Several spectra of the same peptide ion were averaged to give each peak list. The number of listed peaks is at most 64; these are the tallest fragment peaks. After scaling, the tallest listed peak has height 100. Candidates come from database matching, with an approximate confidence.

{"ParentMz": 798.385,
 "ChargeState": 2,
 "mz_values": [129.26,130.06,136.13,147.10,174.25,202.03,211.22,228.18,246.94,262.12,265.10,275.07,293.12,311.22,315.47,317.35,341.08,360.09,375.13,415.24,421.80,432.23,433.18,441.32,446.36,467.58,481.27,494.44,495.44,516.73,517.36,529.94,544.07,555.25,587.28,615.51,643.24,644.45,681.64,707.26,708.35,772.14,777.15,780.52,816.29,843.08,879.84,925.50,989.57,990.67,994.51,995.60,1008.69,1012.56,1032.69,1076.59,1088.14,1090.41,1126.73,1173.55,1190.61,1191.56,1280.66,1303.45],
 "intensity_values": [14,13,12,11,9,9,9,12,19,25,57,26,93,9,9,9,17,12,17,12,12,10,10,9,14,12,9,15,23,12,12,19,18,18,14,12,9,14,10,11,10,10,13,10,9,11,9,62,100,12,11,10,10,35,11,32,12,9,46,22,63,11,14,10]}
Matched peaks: y1 +K 147.10 | y2 +D 262.12 | y3 +L 375.13 | y4 +A 446.36 | y5 +A 517.36 | y9 989.57 | y9++ 495.44 | y10 +S 1076.59 | y11 +N 1190.61 | b2 +EY 293.12 | y11-NH3 1173.55 | b2-H2O 275.07 | a2 265.10 | imm. Y 136.13 | y9 M+1 990.67 | y11 M+1 1191.56
Candidates, best first:
#1 EYINSPDM[Oxidation]LAALDK	confident, 99%
Theoretical neutral mass: 1594.7549 Da
Share of listed intensity explained: 44%
Residues the ladder does not order: E1-Y2, P6-L9

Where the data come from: The sample derives from Escherichia coli. Method used for fragmentation: HCD. Expect fragment mass errors of up to 0.5 m/z.